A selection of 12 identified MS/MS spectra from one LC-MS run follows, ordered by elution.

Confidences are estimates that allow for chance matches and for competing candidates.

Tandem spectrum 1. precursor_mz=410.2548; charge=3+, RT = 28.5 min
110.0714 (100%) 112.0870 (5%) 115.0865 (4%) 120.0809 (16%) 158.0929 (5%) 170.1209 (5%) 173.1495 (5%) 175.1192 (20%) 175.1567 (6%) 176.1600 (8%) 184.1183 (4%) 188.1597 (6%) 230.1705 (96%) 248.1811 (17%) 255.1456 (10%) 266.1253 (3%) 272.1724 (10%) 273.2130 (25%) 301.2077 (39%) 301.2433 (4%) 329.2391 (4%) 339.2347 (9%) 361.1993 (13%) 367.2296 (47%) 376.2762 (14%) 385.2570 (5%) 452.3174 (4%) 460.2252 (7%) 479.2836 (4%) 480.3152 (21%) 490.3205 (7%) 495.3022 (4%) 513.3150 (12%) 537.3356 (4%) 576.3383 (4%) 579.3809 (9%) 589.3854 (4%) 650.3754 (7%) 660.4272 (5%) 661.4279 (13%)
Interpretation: [TMT6plex]-HLVHQIPR (secure, 99%)
Mods: a TMT 6/10/11-plex tag on the N-terminus | Formula: C53[13C]4H94N17[15N]O12 | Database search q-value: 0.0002 | From protein: Midasin (MDN1, Q9NU22)
Matched peaks:
110.0714 (100%)(H immonium) 112.0870 (5%)(R-NH3 immonium) 115.0865 (4%)(?) 120.0809 (16%)(?) 158.0929 (5%)(y1-NH3) 170.1209 (5%)(?) 173.1495 (5%)(?) 175.1192 (20%)(y1) 175.1567 (6%)(?) 176.1600 (8%)(?) 184.1183 (4%)(b1²⁺) 188.1597 (6%)(?) 230.1705 (96%)(whole tag) 248.1811 (17%)(?) 255.1456 (10%)(y2-NH3) 266.1253 (3%)(HQ internal) 272.1724 (10%)(y2) 273.2130 (25%)(?) 301.2077 (39%)(?) 301.2433 (4%)(?) 329.2391 (4%)(?) 339.2347 (9%)(a1) 361.1993 (13%)(?) 367.2296 (47%)(b1) 376.2762 (14%)(?) 385.2570 (5%)(y3) 452.3174 (4%)(a2) 460.2252 (7%)(?) 479.2836 (4%)(?) 480.3152 (21%)(b2) 490.3205 (7%)(?) 495.3022 (4%)(y4-H2O) 513.3150 (12%)(y4) 537.3356 (4%)(?) 576.3383 (4%)(?) 579.3809 (9%)(b3) 589.3854 (4%)(?) 650.3754 (7%)(y5) 660.4272 (5%)(?) 661.4279 (13%)(?)

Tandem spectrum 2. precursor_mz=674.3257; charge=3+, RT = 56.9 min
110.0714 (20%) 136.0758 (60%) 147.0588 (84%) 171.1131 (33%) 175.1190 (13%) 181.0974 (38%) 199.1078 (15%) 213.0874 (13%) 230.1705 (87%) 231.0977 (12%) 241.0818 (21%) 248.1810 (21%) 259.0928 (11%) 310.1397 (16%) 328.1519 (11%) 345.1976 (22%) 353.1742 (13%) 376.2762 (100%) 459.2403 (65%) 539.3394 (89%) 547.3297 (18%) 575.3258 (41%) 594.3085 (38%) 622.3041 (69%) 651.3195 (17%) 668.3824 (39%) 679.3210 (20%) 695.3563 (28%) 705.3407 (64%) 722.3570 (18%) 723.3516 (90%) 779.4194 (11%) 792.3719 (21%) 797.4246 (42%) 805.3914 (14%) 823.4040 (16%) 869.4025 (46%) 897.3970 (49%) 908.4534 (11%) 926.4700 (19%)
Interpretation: [+229.1629]-DNYTC[+71.0371]PTEEEYK[+229.1629] (probable, 90%)
From protein: Geranylgeranyl pyrophosphate synthase (GGPS1, O95749)
Matched peaks:
110.0714 (20%)(?) 136.0758 (60%)(Y immonium) 147.0588 (84%)(?) 171.1131 (33%)(PT-CO internal) 175.1190 (13%)(?) 181.0974 (38%)(PT-H2O internal) 199.1078 (15%)(PT internal) 213.0874 (13%)(TE-H2O internal) 230.1705 (87%)(whole tag) 231.0977 (12%)(TE internal) 241.0818 (21%)(EE-H2O internal) 248.1810 (21%)(?) 259.0928 (11%)(EE internal) 310.1397 (16%)(PTE-H2O internal) 328.1519 (11%)(PTE internal) 345.1976 (22%)(b1) 353.1742 (13%)(?) 376.2762 (100%)(y1) 459.2403 (65%)(b2) 539.3394 (89%)(y2) 547.3297 (18%)(?) 575.3258 (41%)(?) 594.3085 (38%)(a3) 622.3041 (69%)(b3) 651.3195 (17%)(?) 668.3824 (39%)(y3) 679.3210 (20%)(?) 695.3563 (28%)(a4) 705.3407 (64%)(b4-H2O) 722.3570 (18%)(?) 723.3516 (90%)(b4) 779.4194 (11%)(y4-H2O) 792.3719 (21%)(?) 797.4246 (42%)(y4) 805.3914 (14%)(?) 823.4040 (16%)(?) 869.4025 (46%)(a5) 897.3970 (49%)(b5) 908.4534 (11%)(y5-H2O) 926.4700 (19%)(y5)

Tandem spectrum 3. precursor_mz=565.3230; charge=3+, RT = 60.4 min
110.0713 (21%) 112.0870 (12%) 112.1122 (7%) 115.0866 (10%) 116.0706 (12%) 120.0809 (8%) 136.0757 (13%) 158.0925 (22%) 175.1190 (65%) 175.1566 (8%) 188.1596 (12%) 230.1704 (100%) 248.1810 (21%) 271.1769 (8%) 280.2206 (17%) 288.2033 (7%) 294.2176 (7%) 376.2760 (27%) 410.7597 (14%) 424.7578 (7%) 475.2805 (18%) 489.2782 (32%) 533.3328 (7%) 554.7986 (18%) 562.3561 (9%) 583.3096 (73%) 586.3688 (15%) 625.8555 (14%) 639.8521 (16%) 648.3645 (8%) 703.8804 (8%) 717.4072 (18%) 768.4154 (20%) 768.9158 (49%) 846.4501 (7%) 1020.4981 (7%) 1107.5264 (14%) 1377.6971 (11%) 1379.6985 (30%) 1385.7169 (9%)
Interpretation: [+229.1629]-K[+229.1629]SC[+71.0371]EMGLQLR (probable, 90%)
From protein: Exosome complex component RRP41 (EXOSC4, Q9NPD3)
Matched peaks:
110.0713 (21%)(?) 112.0870 (12%)(R-NH3 immonium) 112.1122 (7%)(?) 115.0866 (10%)(?) 116.0706 (12%)(?) 120.0809 (8%)(?) 136.0757 (13%)(?) 158.0925 (22%)(y1-NH3) 175.1190 (65%)(y1) 175.1566 (8%)(?) 188.1596 (12%)(?) 230.1704 (100%)(whole tag) 248.1810 (21%)(?) 271.1769 (8%)(y2-NH3) 280.2206 (17%)(?) 288.2033 (7%)(y2) 294.2176 (7%)(b1²⁺) 376.2760 (27%)(?) 410.7597 (14%)(?) 424.7578 (7%)(b3²⁺) 475.2805 (18%)(?) 489.2782 (32%)(b4²⁺) 533.3328 (7%)(?) 554.7986 (18%)(b5²⁺) 562.3561 (9%)(?) 583.3096 (73%)(b6²⁺) 586.3688 (15%)(y5) 625.8555 (14%)(?) 639.8521 (16%)(b7²⁺) 648.3645 (8%)(?) 703.8804 (8%)(b8²⁺) 717.4072 (18%)(y6) 768.4154 (20%)(?) 768.9158 (49%)(?) 846.4501 (7%)(y7) 1020.4981 (7%)(y8) 1107.5264 (14%)(y9) 1377.6971 (11%)(?) 1379.6985 (30%)(?) 1385.7169 (9%)(?)

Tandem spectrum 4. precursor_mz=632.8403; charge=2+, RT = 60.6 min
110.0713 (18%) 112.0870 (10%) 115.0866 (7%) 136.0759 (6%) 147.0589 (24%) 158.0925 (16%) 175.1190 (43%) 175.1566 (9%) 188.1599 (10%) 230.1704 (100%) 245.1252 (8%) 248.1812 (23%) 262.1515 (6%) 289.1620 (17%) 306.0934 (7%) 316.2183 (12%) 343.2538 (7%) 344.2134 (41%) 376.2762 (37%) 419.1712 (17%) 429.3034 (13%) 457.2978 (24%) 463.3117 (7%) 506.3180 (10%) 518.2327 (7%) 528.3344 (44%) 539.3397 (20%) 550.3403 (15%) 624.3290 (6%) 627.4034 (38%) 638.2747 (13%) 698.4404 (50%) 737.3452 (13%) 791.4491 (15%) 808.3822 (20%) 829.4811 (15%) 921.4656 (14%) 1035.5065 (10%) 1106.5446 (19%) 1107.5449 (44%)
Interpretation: [+229.1629]-NLAVAMC[+71.0371]SR (probable, 90%)
From protein: Proteasome assembly chaperone 4 (PSMG4, Q5JS54)
Matched peaks:
110.0713 (18%)(?) 112.0870 (10%)(R-NH3 immonium) 115.0866 (7%)(?) 136.0759 (6%)(?) 147.0589 (24%)(?) 158.0925 (16%)(y1-NH3) 175.1190 (43%)(y1) 175.1566 (9%)(?) 188.1599 (10%)(?) 230.1704 (100%)(whole tag) 245.1252 (8%)(y2-NH3) 248.1812 (23%)(?) 262.1515 (6%)(y2) 289.1620 (17%)(?) 306.0934 (7%)(MC[+71.0371] internal) 316.2183 (12%)(a1) 343.2538 (7%)(?) 344.2134 (41%)(b1) 376.2762 (37%)(?) 419.1712 (17%)(y3-NH3) 429.3034 (13%)(a2) 457.2978 (24%)(b2) 463.3117 (7%)(?) 506.3180 (10%)(?) 518.2327 (7%)(?) 528.3344 (44%)(b3) 539.3397 (20%)(?) 550.3403 (15%)(?) 624.3290 (6%)(parent-NH3²⁺) 627.4034 (38%)(b4) 638.2747 (13%)(y5) 698.4404 (50%)(b5) 737.3452 (13%)(y6) 791.4491 (15%)(?) 808.3822 (20%)(y7) 829.4811 (15%)(b6) 921.4656 (14%)(y8) 1035.5065 (10%)(?) 1106.5446 (19%)(?) 1107.5449 (44%)(?)

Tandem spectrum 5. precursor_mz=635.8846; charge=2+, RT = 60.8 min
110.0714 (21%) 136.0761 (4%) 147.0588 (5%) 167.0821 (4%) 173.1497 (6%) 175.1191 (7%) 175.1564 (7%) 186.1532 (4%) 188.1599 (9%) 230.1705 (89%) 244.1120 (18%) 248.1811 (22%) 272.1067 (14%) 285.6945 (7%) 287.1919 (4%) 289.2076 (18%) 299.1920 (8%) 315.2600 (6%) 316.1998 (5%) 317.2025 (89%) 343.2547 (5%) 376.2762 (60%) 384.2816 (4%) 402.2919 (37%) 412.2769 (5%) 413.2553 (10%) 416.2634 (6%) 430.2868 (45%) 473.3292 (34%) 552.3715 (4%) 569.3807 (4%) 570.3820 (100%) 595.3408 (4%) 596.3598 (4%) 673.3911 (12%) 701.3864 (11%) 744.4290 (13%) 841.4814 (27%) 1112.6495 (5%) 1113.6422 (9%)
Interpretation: [+229.1629]-SIPC[+71.0371]PPK[+229.1629] (probable, 90%)
From protein: ATPase family AAA domain-containing protein 5 (ATAD5, Q96QE3)
Matched peaks:
110.0714 (21%)(?) 136.0761 (4%)(?) 147.0588 (5%)(?) 167.0821 (4%)(?) 173.1497 (6%)(?) 175.1191 (7%)(?) 175.1564 (7%)(?) 186.1532 (4%)(?) 188.1599 (9%)(?) 230.1705 (89%)(whole tag) 244.1120 (18%)(PC[+71.0371]-CO internal) 248.1811 (22%)(?) 272.1067 (14%)(PC[+71.0371] internal) 285.6945 (7%)(?) 287.1919 (4%)(?) 289.2076 (18%)(a1) 299.1920 (8%)(?) 315.2600 (6%)(?) 316.1998 (5%)(?) 317.2025 (89%)(b1) 343.2547 (5%)(?) 376.2762 (60%)(y1) 384.2816 (4%)(?) 402.2919 (37%)(a2) 412.2769 (5%)(b2-H2O) 413.2553 (10%)(?) 416.2634 (6%)(?) 430.2868 (45%)(b2) 473.3292 (34%)(y2) 552.3715 (4%)(y3-H2O) 569.3807 (4%)(?) 570.3820 (100%)(y3) 595.3408 (4%)(?) 596.3598 (4%)(?) 673.3911 (12%)(a4) 701.3864 (11%)(b4) 744.4290 (13%)(y4) 841.4814 (27%)(y5) 1112.6495 (5%)(?) 1113.6422 (9%)(?)

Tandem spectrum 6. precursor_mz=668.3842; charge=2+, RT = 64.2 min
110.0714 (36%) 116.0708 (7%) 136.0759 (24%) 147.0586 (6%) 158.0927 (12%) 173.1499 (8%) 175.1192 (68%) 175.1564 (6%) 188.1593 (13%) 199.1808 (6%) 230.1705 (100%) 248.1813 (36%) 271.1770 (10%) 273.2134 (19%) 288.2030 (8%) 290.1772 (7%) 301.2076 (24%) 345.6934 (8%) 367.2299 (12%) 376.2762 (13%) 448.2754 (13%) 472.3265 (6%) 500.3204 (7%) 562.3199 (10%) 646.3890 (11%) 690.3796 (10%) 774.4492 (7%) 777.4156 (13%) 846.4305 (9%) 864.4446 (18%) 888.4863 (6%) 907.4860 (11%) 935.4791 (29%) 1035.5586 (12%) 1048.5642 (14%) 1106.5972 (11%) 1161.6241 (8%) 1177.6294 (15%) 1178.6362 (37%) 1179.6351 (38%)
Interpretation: [TMT6plex]-AFNQSSALIR (secure, 99%)
Mods: a TMT 6/10/11-plex tag on the N-terminus | Formula: C56[13C]4H99N16[15N]O17 | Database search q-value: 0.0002 | From protein: Zinc finger protein 397 (ZNF397, Q8NF99)
Matched peaks:
110.0714 (36%)(?) 116.0708 (7%)(?) 136.0759 (24%)(?) 147.0586 (6%)(?) 158.0927 (12%)(y1-NH3) 173.1499 (8%)(?) 175.1192 (68%)(y1) 175.1564 (6%)(?) 188.1593 (13%)(?) 199.1808 (6%)(?) 230.1705 (100%)(whole tag) 248.1813 (36%)(?) 271.1770 (10%)(y2-NH3) 273.2134 (19%)(a1) 288.2030 (8%)(y2) 290.1772 (7%)(?) 301.2076 (24%)(b1) 345.6934 (8%)(?) 367.2299 (12%)(?) 376.2762 (13%)(?) 448.2754 (13%)(b2) 472.3265 (6%)(y4) 500.3204 (7%)(?) 562.3199 (10%)(b3) 646.3890 (11%)(y6) 690.3796 (10%)(b4) 774.4492 (7%)(y7) 777.4156 (13%)(b5) 846.4305 (9%)(b6-H2O) 864.4446 (18%)(b6) 888.4863 (6%)(y8) 907.4860 (11%)(a7) 935.4791 (29%)(b7) 1035.5586 (12%)(y9) 1048.5642 (14%)(b8) 1106.5972 (11%)(?) 1161.6241 (8%)(?) 1177.6294 (15%)(?) 1178.6362 (37%)(?) 1179.6351 (38%)(?)

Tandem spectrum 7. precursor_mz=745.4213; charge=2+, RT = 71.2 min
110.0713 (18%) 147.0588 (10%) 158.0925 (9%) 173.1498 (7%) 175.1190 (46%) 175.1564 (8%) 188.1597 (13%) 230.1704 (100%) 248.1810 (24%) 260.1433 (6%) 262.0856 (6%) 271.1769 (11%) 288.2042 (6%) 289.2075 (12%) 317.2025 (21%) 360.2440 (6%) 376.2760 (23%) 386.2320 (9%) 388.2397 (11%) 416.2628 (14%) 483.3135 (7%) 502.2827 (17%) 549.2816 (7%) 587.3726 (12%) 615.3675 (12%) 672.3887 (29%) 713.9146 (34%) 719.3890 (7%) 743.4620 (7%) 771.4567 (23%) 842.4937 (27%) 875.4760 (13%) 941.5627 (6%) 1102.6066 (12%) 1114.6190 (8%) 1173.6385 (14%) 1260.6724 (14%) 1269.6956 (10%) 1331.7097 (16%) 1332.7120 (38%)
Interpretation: [+229.1629]-SAGGIGVAVSC[+71.0371]IR (probable, 90%)
From protein: Ribonucleoside-diphosphate reductase large subunit (RRM1, P23921)
Matched peaks:
110.0713 (18%)(?) 147.0588 (10%)(?) 158.0925 (9%)(y1-NH3) 173.1498 (7%)(?) 175.1190 (46%)(y1) 175.1564 (8%)(?) 188.1597 (13%)(?) 230.1704 (100%)(whole tag) 248.1810 (24%)(?) 260.1433 (6%)(?) 262.0856 (6%)(SC[+71.0371] internal) 271.1769 (11%)(y2-NH3) 288.2042 (6%)(y2) 289.2075 (12%)(a1) 317.2025 (21%)(b1) 360.2440 (6%)(a2) 376.2760 (23%)(?) 386.2320 (9%)(?) 388.2397 (11%)(b2) 416.2628 (14%)(?) 483.3135 (7%)(?) 502.2827 (17%)(b4) 549.2816 (7%)(y4) 587.3726 (12%)(a5) 615.3675 (12%)(b5) 672.3887 (29%)(b6) 713.9146 (34%)(?) 719.3890 (7%)(y6) 743.4620 (7%)(a7) 771.4567 (23%)(b7) 842.4937 (27%)(b8) 875.4760 (13%)(y8) 941.5627 (6%)(b9) 1102.6066 (12%)(y11) 1114.6190 (8%)(?) 1173.6385 (14%)(y12) 1260.6724 (14%)(?) 1269.6956 (10%)(?) 1331.7097 (16%)(?) 1332.7120 (38%)(?)

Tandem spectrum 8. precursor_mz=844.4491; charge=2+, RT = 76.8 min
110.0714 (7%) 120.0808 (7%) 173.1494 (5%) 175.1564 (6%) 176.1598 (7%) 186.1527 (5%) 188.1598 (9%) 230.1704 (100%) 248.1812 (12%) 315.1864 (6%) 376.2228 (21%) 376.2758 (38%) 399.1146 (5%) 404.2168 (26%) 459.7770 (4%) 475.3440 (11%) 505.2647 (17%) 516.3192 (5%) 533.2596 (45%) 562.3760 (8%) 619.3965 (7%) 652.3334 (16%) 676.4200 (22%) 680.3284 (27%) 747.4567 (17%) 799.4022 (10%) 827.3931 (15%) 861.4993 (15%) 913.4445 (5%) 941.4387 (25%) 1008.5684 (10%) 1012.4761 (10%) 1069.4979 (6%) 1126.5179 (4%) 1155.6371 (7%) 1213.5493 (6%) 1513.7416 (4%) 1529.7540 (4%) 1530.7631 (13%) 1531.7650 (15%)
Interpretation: [+229.1629]-C[+71.0371]EFFNAGGSVK[+229.1629] (probable, 90%)
From protein: Cystathionine beta-synthase (CBS, P35520)
Matched peaks:
110.0714 (7%)(?) 120.0808 (7%)(F immonium) 173.1494 (5%)(?) 175.1564 (6%)(?) 176.1598 (7%)(?) 186.1527 (5%)(?) 188.1598 (9%)(?) 230.1704 (100%)(whole tag) 248.1812 (12%)(?) 315.1864 (6%)(?) 376.2228 (21%)(a1) 376.2758 (38%)(y1) 399.1146 (5%)(?) 404.2168 (26%)(b1) 459.7770 (4%)(?) 475.3440 (11%)(y2) 505.2647 (17%)(a2) 516.3192 (5%)(?) 533.2596 (45%)(b2) 562.3760 (8%)(y3) 619.3965 (7%)(y4) 652.3334 (16%)(a3) 676.4200 (22%)(y5) 680.3284 (27%)(b3) 747.4567 (17%)(y6) 799.4022 (10%)(a4) 827.3931 (15%)(b4) 861.4993 (15%)(y7) 913.4445 (5%)(a5) 941.4387 (25%)(b5) 1008.5684 (10%)(y8) 1012.4761 (10%)(b6) 1069.4979 (6%)(b7) 1126.5179 (4%)(b8) 1155.6371 (7%)(y9) 1213.5493 (6%)(b9) 1513.7416 (4%)(?) 1529.7540 (4%)(?) 1530.7631 (13%)(?) 1531.7650 (15%)(?)

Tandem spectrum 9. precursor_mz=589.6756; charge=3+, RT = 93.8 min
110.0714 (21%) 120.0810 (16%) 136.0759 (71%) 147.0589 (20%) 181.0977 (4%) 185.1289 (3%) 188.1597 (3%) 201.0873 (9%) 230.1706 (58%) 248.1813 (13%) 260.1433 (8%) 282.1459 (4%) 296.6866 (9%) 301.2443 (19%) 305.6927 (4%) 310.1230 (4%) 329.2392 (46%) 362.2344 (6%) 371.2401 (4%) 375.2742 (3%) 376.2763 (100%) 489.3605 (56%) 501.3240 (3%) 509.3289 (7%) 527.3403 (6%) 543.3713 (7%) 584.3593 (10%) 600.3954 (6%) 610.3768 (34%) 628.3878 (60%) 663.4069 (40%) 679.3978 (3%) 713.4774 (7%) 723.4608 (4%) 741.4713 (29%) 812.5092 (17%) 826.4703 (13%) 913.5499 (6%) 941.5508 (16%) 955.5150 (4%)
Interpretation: [+229.1629]-VPTTLAEYC[+71.0371]IK[+229.1629] (probable, 90%)
From protein: Ubiquitin-conjugating enzyme E2 R2 (UBE2R2, Q712K3)
Matched peaks:
110.0714 (21%)(?) 120.0810 (16%)(?) 136.0759 (71%)(Y immonium) 147.0589 (20%)(?) 181.0977 (4%)(?) 185.1289 (3%)(LA internal) 188.1597 (3%)(?) 201.0873 (9%)(AE internal) 230.1706 (58%)(whole tag) 248.1813 (13%)(?) 260.1433 (8%)(?) 282.1459 (4%)(?) 296.6866 (9%)(?) 301.2443 (19%)(a1) 305.6927 (4%)(?) 310.1230 (4%)(?) 329.2392 (46%)(b1) 362.2344 (6%)(?) 371.2401 (4%)(?) 375.2742 (3%)(?) 376.2763 (100%)(y1) 489.3605 (56%)(y2) 501.3240 (3%)(?) 509.3289 (7%)(b3-H2O) 527.3403 (6%)(b3) 543.3713 (7%)(?) 584.3593 (10%)(?) 600.3954 (6%)(a4) 610.3768 (34%)(b4-H2O) 628.3878 (60%)(b4) 663.4069 (40%)(y3) 679.3978 (3%)(?) 713.4774 (7%)(a5) 723.4608 (4%)(b5-H2O) 741.4713 (29%)(b5) 812.5092 (17%)(b6) 826.4703 (13%)(y4) 913.5499 (6%)(?) 941.5508 (16%)(b7) 955.5150 (4%)(y5)

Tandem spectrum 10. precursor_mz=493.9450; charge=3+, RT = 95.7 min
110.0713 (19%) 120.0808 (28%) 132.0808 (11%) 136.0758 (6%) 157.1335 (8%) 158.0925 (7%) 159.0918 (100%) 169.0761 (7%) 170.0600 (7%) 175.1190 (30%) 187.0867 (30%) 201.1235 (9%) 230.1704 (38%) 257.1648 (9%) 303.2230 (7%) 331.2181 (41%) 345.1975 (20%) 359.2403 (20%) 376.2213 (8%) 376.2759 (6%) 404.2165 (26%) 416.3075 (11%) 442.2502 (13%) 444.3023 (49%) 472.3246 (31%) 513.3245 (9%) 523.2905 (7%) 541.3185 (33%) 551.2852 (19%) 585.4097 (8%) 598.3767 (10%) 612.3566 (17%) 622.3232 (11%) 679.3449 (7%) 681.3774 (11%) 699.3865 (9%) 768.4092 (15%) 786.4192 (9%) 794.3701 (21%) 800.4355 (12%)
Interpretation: [+229.1629]-C[+71.0371]FAGDTLLAIR (probable, 90%)
From protein: Transcription factor E2F4 (E2F4, Q16254)
Matched peaks:
110.0713 (19%)(?) 120.0808 (28%)(F immonium) 132.0808 (11%)(?) 136.0758 (6%)(?) 157.1335 (8%)(?) 158.0925 (7%)(y1-NH3) 159.0918 (100%)(?) 169.0761 (7%)(?) 170.0600 (7%)(?) 175.1190 (30%)(y1) 187.0867 (30%)(?) 201.1235 (9%)(?) 230.1704 (38%)(whole tag) 257.1648 (9%)(?) 303.2230 (7%)(?) 331.2181 (41%)(?) 345.1975 (20%)(?) 359.2403 (20%)(y3) 376.2213 (8%)(a1) 376.2759 (6%)(?) 404.2165 (26%)(b1) 416.3075 (11%)(?) 442.2502 (13%)(?) 444.3023 (49%)(?) 472.3246 (31%)(y4) 513.3245 (9%)(?) 523.2905 (7%)(a2) 541.3185 (33%)(?) 551.2852 (19%)(b2) 585.4097 (8%)(y5) 598.3767 (10%)(?) 612.3566 (17%)(?) 622.3232 (11%)(b3) 679.3449 (7%)(b4) 681.3774 (11%)(?) 699.3865 (9%)(?) 768.4092 (15%)(?) 786.4192 (9%)(?) 794.3701 (21%)(b5) 800.4355 (12%)(?)

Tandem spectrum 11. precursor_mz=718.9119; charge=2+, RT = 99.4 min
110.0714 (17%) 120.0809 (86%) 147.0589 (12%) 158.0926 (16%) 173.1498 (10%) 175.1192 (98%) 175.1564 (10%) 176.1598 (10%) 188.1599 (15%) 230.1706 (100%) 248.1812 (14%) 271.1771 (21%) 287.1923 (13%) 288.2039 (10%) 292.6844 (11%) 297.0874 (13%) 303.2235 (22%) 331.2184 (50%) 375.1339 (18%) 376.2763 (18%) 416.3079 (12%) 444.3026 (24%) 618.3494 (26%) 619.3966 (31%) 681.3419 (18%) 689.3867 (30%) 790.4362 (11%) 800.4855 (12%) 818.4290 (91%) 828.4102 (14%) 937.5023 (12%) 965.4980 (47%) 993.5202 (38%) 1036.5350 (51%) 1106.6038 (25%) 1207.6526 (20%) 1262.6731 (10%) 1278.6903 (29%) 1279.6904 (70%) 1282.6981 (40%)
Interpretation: [+229.1629]-TIC[+71.0371]AEFAILR (probable, 90%)
From protein: U5 small nuclear ribonucleoprotein 200 kDa helicase (SNRNP200, O75643)
Matched peaks:
110.0714 (17%)(?) 120.0809 (86%)(F immonium) 147.0589 (12%)(?) 158.0926 (16%)(y1-NH3) 173.1498 (10%)(?) 175.1192 (98%)(y1) 175.1564 (10%)(?) 176.1598 (10%)(?) 188.1599 (15%)(?) 230.1706 (100%)(whole tag) 248.1812 (14%)(?) 271.1771 (21%)(y2-NH3) 287.1923 (13%)(?) 288.2039 (10%)(y2) 292.6844 (11%)(?) 297.0874 (13%)(?) 303.2235 (22%)(a1) 331.2184 (50%)(b1) 375.1339 (18%)(C[+71.0371]AE internal) 376.2763 (18%)(?) 416.3079 (12%)(a2) 444.3026 (24%)(b2) 618.3494 (26%)(b3) 619.3966 (31%)(y5) 681.3419 (18%)(?) 689.3867 (30%)(b4) 790.4362 (11%)(a5) 800.4855 (12%)(?) 818.4290 (91%)(b5) 828.4102 (14%)(?) 937.5023 (12%)(a6) 965.4980 (47%)(b6) 993.5202 (38%)(y8) 1036.5350 (51%)(b7) 1106.6038 (25%)(y9) 1207.6526 (20%)(?) 1262.6731 (10%)(?) 1278.6903 (29%)(?) 1279.6904 (70%)(?) 1282.6981 (40%)(?)

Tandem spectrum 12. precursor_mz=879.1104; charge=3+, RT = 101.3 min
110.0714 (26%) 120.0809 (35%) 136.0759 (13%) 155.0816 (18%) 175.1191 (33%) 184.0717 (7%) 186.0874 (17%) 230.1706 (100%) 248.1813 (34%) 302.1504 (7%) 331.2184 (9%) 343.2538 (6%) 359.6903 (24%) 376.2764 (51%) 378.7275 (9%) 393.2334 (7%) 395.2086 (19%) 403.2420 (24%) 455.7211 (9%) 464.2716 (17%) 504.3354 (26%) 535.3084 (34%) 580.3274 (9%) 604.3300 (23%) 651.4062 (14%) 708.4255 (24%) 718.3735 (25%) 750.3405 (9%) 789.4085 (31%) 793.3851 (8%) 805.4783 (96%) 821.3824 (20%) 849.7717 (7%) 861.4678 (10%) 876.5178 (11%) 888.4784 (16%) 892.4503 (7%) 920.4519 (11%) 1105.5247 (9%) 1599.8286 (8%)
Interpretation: [+229.1629]-YAAC[+71.0371]NAVGQM[+15.9949]ATDFAPGFQK[+229.1629] (probable, 90%)
From protein: Importin-5 (IPO5, O00410)
Matched peaks:
110.0714 (26%)(?) 120.0809 (35%)(F immonium) 136.0759 (13%)(Y immonium) 155.0816 (18%)(PG internal) 175.1191 (33%)(?) 184.0717 (7%)(?) 186.0874 (17%)(NA internal) 230.1706 (100%)(whole tag) 248.1813 (34%)(?) 302.1504 (7%)(PGF internal) 331.2184 (9%)(?) 343.2538 (6%)(?) 359.6903 (24%)(?) 376.2764 (51%)(y1) 378.7275 (9%)(?) 393.2334 (7%)(b1) 395.2086 (19%)(?) 403.2420 (24%)(y5²⁺) 455.7211 (9%)(?) 464.2716 (17%)(b2) 504.3354 (26%)(y2) 535.3084 (34%)(b3) 580.3274 (9%)(?) 604.3300 (23%)(?) 651.4062 (14%)(y3) 708.4255 (24%)(y4) 718.3735 (25%)(?) 750.3405 (9%)(?) 789.4085 (31%)(?) 793.3851 (8%)(?) 805.4783 (96%)(y5) 821.3824 (20%)(?) 849.7717 (7%)(?) 861.4678 (10%)(?) 876.5178 (11%)(y6) 888.4784 (16%)(?) 892.4503 (7%)(?) 920.4519 (11%)(?) 1105.5247 (9%)(?) 1599.8286 (8%)(?)

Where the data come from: This sample is of Homo sapiens origin. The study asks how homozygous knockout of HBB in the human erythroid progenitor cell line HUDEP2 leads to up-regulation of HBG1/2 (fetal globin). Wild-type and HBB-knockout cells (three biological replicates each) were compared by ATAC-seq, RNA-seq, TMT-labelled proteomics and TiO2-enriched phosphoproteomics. FASP trypsin digestion, 6-plex TMT labelling, HPLC peptide fractionation, TiO2 phosphopeptide enrichment; nano-LC (EASY-nLC 1000) C18 gradient with formic acid/acetonitrile, Orbitrap Exploris 480, DDA top-15 HCD. Recorded for this sample: strain: HUDEP2; material: cells; mixed conditions: wild type and HBB knockout. The peptides come from proteins digested with trypsin. For these spectra the fragmentation method was HCD.